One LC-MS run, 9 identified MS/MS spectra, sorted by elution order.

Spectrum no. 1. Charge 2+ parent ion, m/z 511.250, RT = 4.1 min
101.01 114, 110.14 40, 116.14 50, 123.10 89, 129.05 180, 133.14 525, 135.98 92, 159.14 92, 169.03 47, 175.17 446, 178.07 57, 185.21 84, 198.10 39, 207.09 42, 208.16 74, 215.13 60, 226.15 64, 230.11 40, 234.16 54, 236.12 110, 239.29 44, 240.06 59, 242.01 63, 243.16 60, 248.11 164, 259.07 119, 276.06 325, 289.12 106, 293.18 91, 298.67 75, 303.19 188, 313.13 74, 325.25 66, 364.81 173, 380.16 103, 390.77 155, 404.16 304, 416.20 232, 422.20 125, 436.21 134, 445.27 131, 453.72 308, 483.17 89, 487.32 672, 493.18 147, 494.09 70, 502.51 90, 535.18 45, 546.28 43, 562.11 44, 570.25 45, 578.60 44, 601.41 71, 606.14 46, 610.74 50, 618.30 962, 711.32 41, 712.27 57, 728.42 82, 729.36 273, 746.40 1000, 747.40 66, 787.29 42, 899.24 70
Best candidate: DC[Carbamidomethyl]QMALKR (confidence 99%)
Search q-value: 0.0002
Measured neutral mass: 1020.485 Da
Residues whose order the peaks leave open: none
What each peak is:
| m/z | ion |
|---|---|
| 746.40 | y6 |
| 618.30 | y5 |
| 487.32 | y4 |
| 175.17 | y1 |
| 276.06 | b2 |
| 453.72 | y7^2+ |
| 404.16 | b3 |
| 729.36 | y6-NH3 |
| 416.20 | y3 |
| 303.19 | y2 |
| 248.11 | a2 |
| 502.51 | precursor-H2O^2+ |
| 728.42 | y6-H2O |
| 601.41 | y5-NH3 |
| 747.40 | y6 isotope |
| 606.14 | b5 |
| 535.18 | b4 |

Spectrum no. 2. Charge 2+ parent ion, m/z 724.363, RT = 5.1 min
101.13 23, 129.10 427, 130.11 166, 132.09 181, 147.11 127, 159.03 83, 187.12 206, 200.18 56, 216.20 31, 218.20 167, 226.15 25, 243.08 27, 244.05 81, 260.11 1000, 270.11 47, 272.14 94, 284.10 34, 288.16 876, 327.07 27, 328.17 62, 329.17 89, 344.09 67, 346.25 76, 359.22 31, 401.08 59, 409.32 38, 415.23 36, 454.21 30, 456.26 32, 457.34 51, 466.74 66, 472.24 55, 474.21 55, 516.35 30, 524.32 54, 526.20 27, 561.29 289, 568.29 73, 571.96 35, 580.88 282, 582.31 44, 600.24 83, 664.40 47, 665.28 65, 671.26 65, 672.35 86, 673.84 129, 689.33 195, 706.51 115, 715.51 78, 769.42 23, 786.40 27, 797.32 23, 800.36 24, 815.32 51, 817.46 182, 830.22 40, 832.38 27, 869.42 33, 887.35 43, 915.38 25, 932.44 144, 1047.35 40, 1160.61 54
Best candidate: TWLDDKQSQQAK (confidence 99%)
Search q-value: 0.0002
Measured neutral mass: 1446.711 Da
Residues whose order the peaks leave open: none
What each peak is:
| m/z | ion |
|---|---|
| 260.11 | a2 |
| 288.16 | b2 |
| 129.10 | y1-H2O |
| 561.29 | y5 |
| 580.88 | y10^2+ |
| 689.33 | y6 |
| 817.46 | y7 |
| 218.20 | y2 |
| 932.44 | y8 |
| 673.84 | y11^2+ |
| 147.11 | y1 |
| 329.17 | y3-NH3 |
| 672.35 | y6-NH3 |
| 159.03 | immonium W |
| 715.51 | precursor-H2O^2+ |
| 346.25 | y3 |
| 466.74 | y8^2+ |
| 671.26 | y6-H2O |
| 328.17 | y3-H2O |
| 401.08 | b3 |
| 200.18 | y2-H2O |
| 474.21 | y4 |
| 1160.61 | y10 |
| 524.32 | y9^2+ |
| 270.11 | b2-H2O |
| 887.35 | b7 |
| 409.32 | y7^2+ |
| 869.42 | b7-H2O |
| 456.26 | y4-H2O |
| 516.35 | b4 |
| 915.38 | y8-NH3 |
| 800.36 | y7-NH3 |

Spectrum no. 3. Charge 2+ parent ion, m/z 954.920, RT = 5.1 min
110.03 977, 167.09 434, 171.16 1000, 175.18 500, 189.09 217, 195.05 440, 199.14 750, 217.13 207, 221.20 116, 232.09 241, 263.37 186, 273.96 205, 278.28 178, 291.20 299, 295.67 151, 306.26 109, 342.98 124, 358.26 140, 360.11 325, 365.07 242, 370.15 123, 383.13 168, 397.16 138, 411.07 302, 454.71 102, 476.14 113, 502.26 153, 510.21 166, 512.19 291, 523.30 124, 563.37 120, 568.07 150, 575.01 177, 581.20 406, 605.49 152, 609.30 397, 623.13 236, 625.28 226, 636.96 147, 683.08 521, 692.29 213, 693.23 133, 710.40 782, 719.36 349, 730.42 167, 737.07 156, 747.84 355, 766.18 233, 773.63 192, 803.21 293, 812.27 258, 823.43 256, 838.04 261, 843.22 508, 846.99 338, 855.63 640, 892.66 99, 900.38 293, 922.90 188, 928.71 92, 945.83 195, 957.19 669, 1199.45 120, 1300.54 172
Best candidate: VVSEGHTLENC[Carbamidomethyl]C[Carbamidomethyl]YQGR (confidence 99%)
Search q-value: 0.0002
Measured neutral mass: 1907.825 Da
Residues whose order the peaks leave open: none
What each peak is:
| m/z | ion |
|---|---|
| 171.16 | a2 |
| 110.03 | immonium H |
| 710.40 | b7 |
| 199.14 | b2 |
| 957.19 | y7 |
| 683.08 | y5 |
| 843.22 | y6 |
| 175.18 | y1 |
| 609.30 | b6 |
| 747.84 | y12^2+ |
| 719.36 | y11^2+ |
| 360.11 | y3 |
| 812.27 | y13^2+ |
| 823.43 | b8 |
| 232.09 | y2 |
| 692.29 | b7-H2O |
| 945.83 | precursor-H2O^2+ |
| 1300.54 | y10 |
| 397.16 | b4-H2O |
| 523.30 | y4 |
| 1199.45 | y9 |

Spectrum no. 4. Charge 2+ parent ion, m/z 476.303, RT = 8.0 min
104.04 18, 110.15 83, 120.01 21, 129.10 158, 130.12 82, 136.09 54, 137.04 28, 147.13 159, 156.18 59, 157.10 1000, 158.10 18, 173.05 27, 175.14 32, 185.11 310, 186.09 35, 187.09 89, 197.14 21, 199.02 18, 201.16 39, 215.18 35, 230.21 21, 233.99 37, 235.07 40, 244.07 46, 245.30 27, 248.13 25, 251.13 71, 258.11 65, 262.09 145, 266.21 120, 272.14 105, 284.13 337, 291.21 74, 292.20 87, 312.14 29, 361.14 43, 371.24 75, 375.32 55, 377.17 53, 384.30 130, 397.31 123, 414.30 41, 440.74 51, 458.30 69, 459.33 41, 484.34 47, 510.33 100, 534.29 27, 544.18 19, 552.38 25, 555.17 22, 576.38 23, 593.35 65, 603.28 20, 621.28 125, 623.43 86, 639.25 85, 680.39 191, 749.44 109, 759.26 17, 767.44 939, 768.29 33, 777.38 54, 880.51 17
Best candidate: ALSGLLLHK (confidence 99%)
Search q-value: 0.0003
Measured neutral mass: 950.591 Da
Residues whose order the peaks leave open: none
What each peak is:
| m/z | ion |
|---|---|
| 157.10 | a2 |
| 767.44 | y7 |
| 284.13 | y2 |
| 185.11 | b2 |
| 680.39 | y6 |
| 147.13 | y1 |
| 129.10 | y1-H2O |
| 384.30 | y7^2+ |
| 397.31 | y3 |
| 266.21 | y2-H2O |
| 749.44 | y7-H2O |
| 272.14 | b3 |
| 510.33 | y4 |
| 623.43 | y5 |
| 110.15 | immonium H |
| 440.74 | y8^2+ |
| 244.07 | a3 |
| 414.30 | a5 |
| 768.29 | y7 isotope |
| 880.51 | y8 |

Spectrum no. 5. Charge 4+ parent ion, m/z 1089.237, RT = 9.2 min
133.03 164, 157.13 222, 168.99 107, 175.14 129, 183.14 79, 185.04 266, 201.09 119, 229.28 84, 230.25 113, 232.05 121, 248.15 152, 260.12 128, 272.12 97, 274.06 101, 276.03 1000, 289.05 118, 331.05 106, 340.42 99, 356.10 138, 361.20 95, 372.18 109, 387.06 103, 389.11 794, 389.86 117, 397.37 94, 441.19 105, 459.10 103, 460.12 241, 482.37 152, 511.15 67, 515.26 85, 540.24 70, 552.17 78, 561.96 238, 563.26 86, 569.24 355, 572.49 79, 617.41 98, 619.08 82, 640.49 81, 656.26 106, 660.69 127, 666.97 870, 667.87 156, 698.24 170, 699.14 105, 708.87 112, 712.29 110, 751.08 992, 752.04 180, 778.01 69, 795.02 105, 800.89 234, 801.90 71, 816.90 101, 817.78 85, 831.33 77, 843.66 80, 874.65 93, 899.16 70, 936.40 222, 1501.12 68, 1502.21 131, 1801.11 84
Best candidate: C[Carbamidomethyl]DLASC[Carbamidomethyl]QSTRPMLETDAEAGDSAQC[Carbamidomethyl]VPAPLGETHESHAVR (confidence 90%)
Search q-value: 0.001
Measured neutral mass: 4352.919 Da
Residues whose order the peaks leave open: C1-D2, S5-V26, P27-A28, P29-L30, G31-E32, T33-H34, H37-A38
What each peak is:
| m/z | ion |
|---|---|
| 276.03 | b2 |
| 751.08 | y14^2+ |
| 666.97 | y12^2+ |
| 389.11 | b3 |
| 569.24 | y5 |
| 460.12 | b4 |
| 561.96 | y10^2+ |
| 157.13 | y1-H2O |
| 936.40 | y8 |
| 698.24 | y6 |
| 133.03 | a1 |
| 482.37 | y4 |
| 175.14 | y1 |
| 274.06 | y2 |
| 361.20 | a3 |
| 552.17 | y5-NH3 |

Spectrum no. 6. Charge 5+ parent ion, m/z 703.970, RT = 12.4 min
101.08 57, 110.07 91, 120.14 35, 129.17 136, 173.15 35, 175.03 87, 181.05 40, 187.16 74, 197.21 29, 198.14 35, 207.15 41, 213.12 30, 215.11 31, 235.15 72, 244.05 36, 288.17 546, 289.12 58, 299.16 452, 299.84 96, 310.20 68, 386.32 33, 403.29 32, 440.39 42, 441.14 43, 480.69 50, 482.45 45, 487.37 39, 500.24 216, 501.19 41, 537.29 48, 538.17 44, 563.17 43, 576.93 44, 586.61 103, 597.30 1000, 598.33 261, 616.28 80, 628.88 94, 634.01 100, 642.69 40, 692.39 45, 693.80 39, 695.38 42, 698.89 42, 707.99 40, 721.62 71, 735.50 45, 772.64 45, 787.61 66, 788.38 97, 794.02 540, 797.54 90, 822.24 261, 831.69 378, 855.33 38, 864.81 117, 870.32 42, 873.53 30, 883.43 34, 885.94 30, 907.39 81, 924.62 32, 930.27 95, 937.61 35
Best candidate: KTLSGFSSTSVLPHTGYIYHSDIVQSLPPDLR (confidence 90%)
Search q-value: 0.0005
Measured neutral mass: 3514.814 Da
Residues whose order the peaks leave open: K1-G5, F6-D22, S26-L27
What each peak is:
| m/z | ion |
|---|---|
| 597.30 | y5 |
| 288.17 | y2 |
| 794.02 | b22^3+ |
| 299.16 | y5^2+ |
| 831.69 | b23^3+ |
| 598.33 | y5 isotope |
| 500.24 | y4 |
| 864.81 | b24^3+ |
| 110.07 | immonium H |
| 797.54 | y7 |
| 175.03 | y1 |
| 907.39 | y8-H2O or b25^3+ |
| 616.28 | b6-H2O |
| 101.08 | a1 |
| 501.19 | y4 isotope |
| 487.37 | b5 |
| 120.14 | immonium F |
| 403.29 | y3 |
| 213.12 | b2-NH3 |

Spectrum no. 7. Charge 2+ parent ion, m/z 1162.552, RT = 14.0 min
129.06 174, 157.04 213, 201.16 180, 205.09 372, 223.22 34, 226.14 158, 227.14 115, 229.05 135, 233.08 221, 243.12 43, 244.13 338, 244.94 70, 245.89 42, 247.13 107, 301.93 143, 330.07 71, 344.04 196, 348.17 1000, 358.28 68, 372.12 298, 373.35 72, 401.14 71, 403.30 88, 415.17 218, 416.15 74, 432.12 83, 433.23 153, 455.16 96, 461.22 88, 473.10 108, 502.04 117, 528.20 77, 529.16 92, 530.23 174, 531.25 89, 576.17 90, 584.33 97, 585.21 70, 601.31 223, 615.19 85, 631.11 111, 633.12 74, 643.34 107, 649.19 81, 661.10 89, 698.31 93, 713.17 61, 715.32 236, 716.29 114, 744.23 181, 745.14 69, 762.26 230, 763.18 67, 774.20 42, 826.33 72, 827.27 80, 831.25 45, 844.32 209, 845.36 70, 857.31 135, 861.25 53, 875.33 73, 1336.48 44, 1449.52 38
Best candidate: ADDIDIEAM[Oxidation]LEAPYKKDENK (confidence 90%)
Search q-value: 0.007
Measured neutral mass: 2323.089 Da
Residues whose order the peaks leave open: A1-D3, E7-K15, K16-K20
What each peak is:
| m/z | ion |
|---|---|
| 244.13 | y2-NH3 |
| 372.12 | y3-H2O |
| 415.17 | b4 |
| 744.23 | a7 or y6-NH3 |
| 129.06 | y1-H2O |
| 530.23 | b5 |
| 301.93 | b3 |
| 643.34 | b6 |
| 615.19 | a6 or y5-H2O |
| 416.15 | b4 isotope |
| 633.12 | y5 |
| 826.33 | b8-NH3 |
| 243.12 | y2-H2O |

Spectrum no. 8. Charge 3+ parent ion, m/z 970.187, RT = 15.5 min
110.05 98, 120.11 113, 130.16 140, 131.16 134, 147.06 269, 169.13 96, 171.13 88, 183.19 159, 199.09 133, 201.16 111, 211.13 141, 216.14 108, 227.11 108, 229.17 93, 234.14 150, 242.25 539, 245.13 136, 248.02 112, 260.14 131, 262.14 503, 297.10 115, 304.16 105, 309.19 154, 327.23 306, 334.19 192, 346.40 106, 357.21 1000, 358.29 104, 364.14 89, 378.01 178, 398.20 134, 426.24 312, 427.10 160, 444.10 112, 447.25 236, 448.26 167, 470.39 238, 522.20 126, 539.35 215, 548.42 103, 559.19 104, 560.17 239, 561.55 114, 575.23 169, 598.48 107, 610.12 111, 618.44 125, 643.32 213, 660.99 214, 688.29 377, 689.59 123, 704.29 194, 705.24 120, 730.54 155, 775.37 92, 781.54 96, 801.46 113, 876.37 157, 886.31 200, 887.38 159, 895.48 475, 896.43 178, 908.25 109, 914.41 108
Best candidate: IQPVHILTSC[Carbamidomethyl]SVTSDLDFPTQVIPLK (confidence 90%)
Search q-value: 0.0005
Measured neutral mass: 2907.539 Da
Residues whose order the peaks leave open: I1-Q2, P3-I6, T8-L16, D17-F18, P19-V22
What each peak is:
| m/z | ion |
|---|---|
| 357.21 | y3 |
| 242.25 | b2 |
| 895.48 | y8 |
| 688.29 | b6 |
| 147.06 | y1 |
| 470.39 | y4 |
| 896.43 | y8 isotope |
| 575.23 | b5 or b10^2+ |
| 876.37 | b16^2+ |
| 260.14 | y2 |
| 801.46 | b7 |
| 120.11 | immonium F |
| 358.29 | y3 isotope |
| 110.05 | immonium H |

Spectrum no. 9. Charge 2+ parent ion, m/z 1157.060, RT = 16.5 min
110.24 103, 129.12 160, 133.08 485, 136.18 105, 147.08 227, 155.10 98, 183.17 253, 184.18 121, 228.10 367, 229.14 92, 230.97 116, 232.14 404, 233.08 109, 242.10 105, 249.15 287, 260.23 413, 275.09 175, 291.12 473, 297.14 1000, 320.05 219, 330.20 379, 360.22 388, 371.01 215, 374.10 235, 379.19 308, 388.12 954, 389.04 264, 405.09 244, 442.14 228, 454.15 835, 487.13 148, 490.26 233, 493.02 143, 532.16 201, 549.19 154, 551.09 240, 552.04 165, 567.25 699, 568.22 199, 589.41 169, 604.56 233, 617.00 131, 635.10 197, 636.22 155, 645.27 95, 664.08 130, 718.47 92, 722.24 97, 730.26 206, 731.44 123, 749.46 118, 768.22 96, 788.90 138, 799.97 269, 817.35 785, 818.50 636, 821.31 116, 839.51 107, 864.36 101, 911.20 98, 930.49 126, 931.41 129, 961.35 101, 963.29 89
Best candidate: LNC[Carbamidomethyl]VFTVETDGFISYIYGSK (confidence 99%)
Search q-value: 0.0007
Measured neutral mass: 2312.105 Da
Residues whose order the peaks leave open: L1-N2, F5-F12, G18-S19
What each peak is:
| m/z | ion |
|---|---|
| 388.12 | b3 |
| 454.15 | y4 |
| 817.35 | y7 |
| 567.25 | y5 |
| 291.12 | y3 |
| 360.22 | a3 |
| 228.10 | b2 |
| 389.04 | b3 isotope |
| 147.08 | y1 |
| 371.01 | b3-NH3 |
| 730.26 | y6 |
| 568.22 | y5 isotope |
| 129.12 | y1-H2O |
| 487.13 | b4 |
| 930.49 | y8 |
| 731.44 | y6 isotope |
| 136.18 | immonium Y |
| 963.29 | b8 or y17^2+ |

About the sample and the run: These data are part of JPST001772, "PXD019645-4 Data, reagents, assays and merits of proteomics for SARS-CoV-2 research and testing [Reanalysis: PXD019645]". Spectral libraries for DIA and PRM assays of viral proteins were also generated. The sample was digested using trypsin. The data come from Orbitrap Fusion Lumos. Low-resolution MS/MS; allow 0.5 m/z on fragment masses.